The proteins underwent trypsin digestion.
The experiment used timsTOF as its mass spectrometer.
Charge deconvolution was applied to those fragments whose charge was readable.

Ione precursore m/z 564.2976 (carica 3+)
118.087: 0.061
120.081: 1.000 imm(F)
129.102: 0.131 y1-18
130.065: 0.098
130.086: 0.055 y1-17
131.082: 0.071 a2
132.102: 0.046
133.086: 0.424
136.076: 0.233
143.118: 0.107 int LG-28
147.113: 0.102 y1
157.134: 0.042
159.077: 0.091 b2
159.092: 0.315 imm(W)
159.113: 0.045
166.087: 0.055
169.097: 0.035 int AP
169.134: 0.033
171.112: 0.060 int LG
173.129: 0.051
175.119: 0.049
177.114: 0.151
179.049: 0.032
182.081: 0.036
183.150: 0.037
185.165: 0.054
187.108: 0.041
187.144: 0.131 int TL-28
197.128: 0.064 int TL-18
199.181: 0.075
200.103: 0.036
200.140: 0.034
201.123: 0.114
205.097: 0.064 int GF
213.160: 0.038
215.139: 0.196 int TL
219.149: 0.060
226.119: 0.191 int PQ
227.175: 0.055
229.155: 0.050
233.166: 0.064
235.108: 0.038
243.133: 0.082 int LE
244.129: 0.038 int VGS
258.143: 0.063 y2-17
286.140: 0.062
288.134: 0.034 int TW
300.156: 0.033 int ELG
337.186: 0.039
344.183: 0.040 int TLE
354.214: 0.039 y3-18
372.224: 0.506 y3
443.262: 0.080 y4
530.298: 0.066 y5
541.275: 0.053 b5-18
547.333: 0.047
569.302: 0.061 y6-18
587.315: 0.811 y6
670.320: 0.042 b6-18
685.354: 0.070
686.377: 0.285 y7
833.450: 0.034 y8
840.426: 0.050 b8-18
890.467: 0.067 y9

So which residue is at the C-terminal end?
Lysine [K].

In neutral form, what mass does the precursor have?
A neutral mass of 1689.871 Da follows from (m/z − 1.00728) × 3.

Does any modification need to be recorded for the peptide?
The answer is no.

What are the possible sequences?
GTWTLELGFVGSAPQK
P(correct): 99%

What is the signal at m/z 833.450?
The signal at m/z 833.450 is annotated y8: the last 8 residues (FVGSAPQK), charge 1+.